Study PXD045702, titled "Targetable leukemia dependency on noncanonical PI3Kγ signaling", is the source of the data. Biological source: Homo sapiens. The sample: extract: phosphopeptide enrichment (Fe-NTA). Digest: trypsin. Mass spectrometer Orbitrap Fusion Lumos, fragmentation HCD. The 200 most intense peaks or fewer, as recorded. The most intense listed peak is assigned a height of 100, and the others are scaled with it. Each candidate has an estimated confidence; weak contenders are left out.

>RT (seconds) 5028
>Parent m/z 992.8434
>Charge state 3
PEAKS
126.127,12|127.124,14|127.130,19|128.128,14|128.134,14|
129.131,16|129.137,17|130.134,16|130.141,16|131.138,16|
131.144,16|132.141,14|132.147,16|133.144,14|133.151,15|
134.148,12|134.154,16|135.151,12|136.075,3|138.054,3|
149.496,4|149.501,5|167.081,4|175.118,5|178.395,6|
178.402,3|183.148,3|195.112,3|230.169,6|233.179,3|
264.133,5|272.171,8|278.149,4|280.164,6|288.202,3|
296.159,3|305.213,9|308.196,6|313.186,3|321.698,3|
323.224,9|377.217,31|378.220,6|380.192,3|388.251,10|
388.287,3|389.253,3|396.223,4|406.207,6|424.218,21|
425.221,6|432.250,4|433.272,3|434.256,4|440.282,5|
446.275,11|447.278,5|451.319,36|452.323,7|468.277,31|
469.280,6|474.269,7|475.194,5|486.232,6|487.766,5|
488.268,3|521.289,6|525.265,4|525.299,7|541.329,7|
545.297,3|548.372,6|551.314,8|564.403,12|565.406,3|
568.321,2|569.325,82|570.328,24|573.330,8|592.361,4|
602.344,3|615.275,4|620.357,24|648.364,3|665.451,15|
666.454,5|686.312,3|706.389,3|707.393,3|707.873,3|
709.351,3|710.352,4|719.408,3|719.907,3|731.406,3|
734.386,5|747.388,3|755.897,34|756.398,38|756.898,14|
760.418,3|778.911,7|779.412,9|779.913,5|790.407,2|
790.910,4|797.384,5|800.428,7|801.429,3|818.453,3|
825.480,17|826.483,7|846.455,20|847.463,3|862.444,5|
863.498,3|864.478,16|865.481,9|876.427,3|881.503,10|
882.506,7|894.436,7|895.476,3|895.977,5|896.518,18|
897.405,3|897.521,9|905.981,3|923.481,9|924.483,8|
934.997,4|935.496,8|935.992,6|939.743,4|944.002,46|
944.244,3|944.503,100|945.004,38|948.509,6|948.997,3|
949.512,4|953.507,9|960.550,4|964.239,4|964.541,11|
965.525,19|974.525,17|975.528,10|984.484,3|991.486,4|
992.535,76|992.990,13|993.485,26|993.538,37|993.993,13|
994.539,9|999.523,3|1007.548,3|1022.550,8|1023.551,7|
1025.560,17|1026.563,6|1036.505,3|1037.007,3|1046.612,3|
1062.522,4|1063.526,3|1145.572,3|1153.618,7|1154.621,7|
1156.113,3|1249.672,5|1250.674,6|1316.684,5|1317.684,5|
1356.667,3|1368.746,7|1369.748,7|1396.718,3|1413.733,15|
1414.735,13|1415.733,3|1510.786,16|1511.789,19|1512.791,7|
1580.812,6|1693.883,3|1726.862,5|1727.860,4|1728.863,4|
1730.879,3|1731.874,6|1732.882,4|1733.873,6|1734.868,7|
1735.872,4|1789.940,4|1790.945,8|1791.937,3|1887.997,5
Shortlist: {"[TMTpro]-YTPPTQPPIS[Phospho]PPYQEAC[Carbamidomethyl]TLK[TMTpro]": 0.99}
PTMs: a TMTpro tag on the N-terminus, phosphorylation on S10, carbamidomethylation on C17 and a TMTpro tag on K20
Formula: C120[13C]14H209N26[15N]4O41PS
Monoisotopic mass: 2975.5001 Da
Precursor mass error: +2.8 ppm
Bonds covered: 13 of 19
Organism: Homo sapiens
Observed mass: 2975.508 Da
Order not fixed by the main ion series: P3-T5, Q6-S10
Marked peaks: 126.127 (tag reporter); 127.124 (tag reporter); 127.130 (tag reporter); 128.128 (tag reporter); 128.134 (tag reporter); 129.131 (tag reporter); 129.137 (tag reporter); 130.134 (tag reporter); 130.141 (tag reporter); 131.138 (tag reporter); 131.144 (tag reporter); 132.141 (tag reporter); 132.147 (tag reporter); 133.144 (tag reporter); 133.151 (tag reporter); 134.148 (tag reporter); 134.154 (tag reporter); 135.151 (tag reporter); 136.075 (immonium Y); 195.112 (int(PP)); 278.149 (int(TPP-H2O)); 296.159 (int(TPP)); 305.213 (intact tag); 308.196 (int(PPI)); 424.218 (int(PPTQ)); 425.221 (int(PPTQ) 13C); 440.282 (a1); 451.319 (y1); 452.323 (y1 13C); 468.277 (b1); 469.280 (b1 13C); 475.194 (int(PPIS[Phospho])); 486.232 (int(PPYQ)); 541.329 (a2); 551.314 (b2-H2O); 564.403 (y2); 565.406 (y2 13C); 569.325 (b2); 570.328 (b2 13C); 615.275 (int(PPYQE)); 648.364 (b3-H2O); 665.451 (y3); 666.454 (y3 13C); 686.312 (int(PPYQEA)); 747.388 (y10-NH3^2); 755.897 (y10^2); 756.398 (y10^2 13C); 756.898 (y10^2 13C2); 790.407 (y11-H3PO4^2); 790.910 (y11-H3PO4^2 13C); 825.480 (y4); 826.483 (y4 13C); 864.478 (b5); 865.481 (b5 13C); 895.476 (y13-H3PO4^2); 895.977 (y13-H3PO4^2 13C); 896.518 (y5); 897.521 (y5 13C); 944.002 (y14-H3PO4^2); 944.503 (y14-H3PO4^2 13C); 945.004 (y14-H3PO4^2 13C2); 974.525 (b6-H2O); 975.528 (b6-H2O 13C); 984.484 (y14-NH3^2); 1007.548 (y6-H2O); 1025.560 (y6); 1026.563 (y6 13C); 1153.618 (y7); 1154.621 (y7 13C); 1316.684 (y8); 1317.684 (y8 13C); 1368.746 (b10-H3PO4); 1369.748 (b10-H3PO4 13C); 1396.718 (y9-NH3); 1413.733 (y9); 1414.735 (y9 13C); 1415.733 (y9 13C2); 1510.786 (y10); 1511.789 (y10 13C); 1512.791 (y10 13C2); 1789.940 (y13-H3PO4); 1790.945 (y13-H3PO4 13C); 1791.937 (y13-H3PO4 13C2)